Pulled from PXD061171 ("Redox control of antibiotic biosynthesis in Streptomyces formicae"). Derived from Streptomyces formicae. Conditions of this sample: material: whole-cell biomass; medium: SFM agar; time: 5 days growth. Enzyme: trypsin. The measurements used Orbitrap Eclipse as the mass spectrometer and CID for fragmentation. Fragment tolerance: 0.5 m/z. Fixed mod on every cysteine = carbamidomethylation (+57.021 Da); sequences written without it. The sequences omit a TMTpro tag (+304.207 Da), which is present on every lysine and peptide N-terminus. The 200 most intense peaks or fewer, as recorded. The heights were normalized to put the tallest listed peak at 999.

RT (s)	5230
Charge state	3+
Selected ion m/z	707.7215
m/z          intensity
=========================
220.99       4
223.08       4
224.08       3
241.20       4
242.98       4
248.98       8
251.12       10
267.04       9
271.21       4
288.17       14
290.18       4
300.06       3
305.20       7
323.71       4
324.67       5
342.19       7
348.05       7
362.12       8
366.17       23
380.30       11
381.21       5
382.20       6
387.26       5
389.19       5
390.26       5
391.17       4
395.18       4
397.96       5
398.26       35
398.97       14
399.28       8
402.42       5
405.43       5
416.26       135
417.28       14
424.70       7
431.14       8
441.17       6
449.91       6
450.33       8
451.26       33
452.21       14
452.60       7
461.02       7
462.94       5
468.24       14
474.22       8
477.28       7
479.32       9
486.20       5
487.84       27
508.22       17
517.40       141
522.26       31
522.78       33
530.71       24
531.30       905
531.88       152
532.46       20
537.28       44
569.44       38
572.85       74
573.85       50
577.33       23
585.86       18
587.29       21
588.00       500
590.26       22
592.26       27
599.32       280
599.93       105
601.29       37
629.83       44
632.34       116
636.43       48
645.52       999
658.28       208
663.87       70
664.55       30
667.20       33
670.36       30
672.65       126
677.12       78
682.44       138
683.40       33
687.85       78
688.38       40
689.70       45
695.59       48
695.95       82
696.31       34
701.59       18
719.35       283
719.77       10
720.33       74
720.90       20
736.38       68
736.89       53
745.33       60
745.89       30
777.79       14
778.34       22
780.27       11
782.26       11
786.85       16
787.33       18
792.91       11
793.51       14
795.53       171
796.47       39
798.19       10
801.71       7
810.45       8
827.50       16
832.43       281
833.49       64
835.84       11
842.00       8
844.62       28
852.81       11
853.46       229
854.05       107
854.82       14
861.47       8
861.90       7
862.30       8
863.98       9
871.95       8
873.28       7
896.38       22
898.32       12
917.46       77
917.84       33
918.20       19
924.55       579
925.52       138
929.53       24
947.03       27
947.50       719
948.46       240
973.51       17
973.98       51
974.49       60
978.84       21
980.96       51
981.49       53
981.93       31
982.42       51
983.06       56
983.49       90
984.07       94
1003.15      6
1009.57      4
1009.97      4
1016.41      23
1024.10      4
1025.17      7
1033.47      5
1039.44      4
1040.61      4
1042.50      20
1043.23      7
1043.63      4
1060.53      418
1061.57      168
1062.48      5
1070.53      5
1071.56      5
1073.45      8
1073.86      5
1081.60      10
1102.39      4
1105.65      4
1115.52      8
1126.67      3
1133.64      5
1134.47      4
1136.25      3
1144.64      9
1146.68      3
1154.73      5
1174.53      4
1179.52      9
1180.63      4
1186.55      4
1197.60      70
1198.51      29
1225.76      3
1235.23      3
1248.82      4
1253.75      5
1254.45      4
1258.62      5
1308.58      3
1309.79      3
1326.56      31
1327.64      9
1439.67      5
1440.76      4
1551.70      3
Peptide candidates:
* YTILEHLDLSTDQIR, probability 0.99
Modifications: only the fixed ones
Elemental formula: C88[13C]7H154N22[15N]2O30
Share of listed intensity explained: 63%
Backbone bonds with an ion: 13 of 14
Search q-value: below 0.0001
Order taken from the database: Y1-T2
Identified fragments: 416.26 y3; 417.28 y3 13C; 530.71 y9++; 531.30 y4; 569.44 b2; 588.00 b7++; 599.32 y10++; 632.34 y5; 645.52 b8++; 663.87 y11++; 682.44 b3; 683.40 b3 13C; 719.35 y6; 745.33 b10++; 795.53 b4; 796.47 b4 13C; 832.43 y7; 833.49 y7 13C; 853.46 b12++; 917.46 b13++; 924.55 b5; 925.52 b5 13C; 947.50 y8; 948.46 y8 13C; 973.98 b14++; 1060.53 y9; 1197.60 y10; 1198.51 y10 13C